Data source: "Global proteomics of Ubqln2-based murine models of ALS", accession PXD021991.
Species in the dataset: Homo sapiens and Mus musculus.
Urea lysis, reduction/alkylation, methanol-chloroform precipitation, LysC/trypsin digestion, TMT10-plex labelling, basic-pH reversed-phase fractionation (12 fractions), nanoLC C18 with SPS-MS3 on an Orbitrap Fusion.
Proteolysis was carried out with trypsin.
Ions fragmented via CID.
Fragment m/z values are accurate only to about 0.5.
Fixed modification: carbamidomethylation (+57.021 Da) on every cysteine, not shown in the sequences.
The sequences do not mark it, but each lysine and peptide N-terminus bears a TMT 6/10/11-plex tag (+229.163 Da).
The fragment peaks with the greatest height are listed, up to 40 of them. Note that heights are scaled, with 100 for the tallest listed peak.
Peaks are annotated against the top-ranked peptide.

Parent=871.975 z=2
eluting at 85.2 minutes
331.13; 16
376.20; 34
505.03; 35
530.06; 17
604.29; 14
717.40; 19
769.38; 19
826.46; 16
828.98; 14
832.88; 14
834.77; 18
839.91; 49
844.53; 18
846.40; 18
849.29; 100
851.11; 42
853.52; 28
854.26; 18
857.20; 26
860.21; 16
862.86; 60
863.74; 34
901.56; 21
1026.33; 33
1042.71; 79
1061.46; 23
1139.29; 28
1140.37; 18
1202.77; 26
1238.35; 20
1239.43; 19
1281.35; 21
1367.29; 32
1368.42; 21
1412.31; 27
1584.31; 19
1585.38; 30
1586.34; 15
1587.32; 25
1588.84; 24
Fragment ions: 376.20 is y1, 505.03 is y2, 604.29 is y3, 717.40 is y4, 846.40 is y5, 1061.46 is y7, 1281.35 is y9, 1412.31 is y10, 331.13 is b1, 1026.33 is b7, 1139.29 is b8, 1238.35 is b9, 1367.29 is b10, 862.86 is p-18^2, 1140.37 is b8 M+1, 1239.43 is b9 M+1, 1368.42 is b10 M+1
Proposed peptides:
- TMGYSQEIVEK	near certain, 99%
Modifications: only the fixed ones
Chemical formula: C71[13C]8H129N15[15N]2O24S
Calculated mass: 1741.9326 Da
Bonds covered: 8 of 10
Observed mass: 1741.935 Da
Order not fixed by the main ion series: G3-Y4, S5-Q6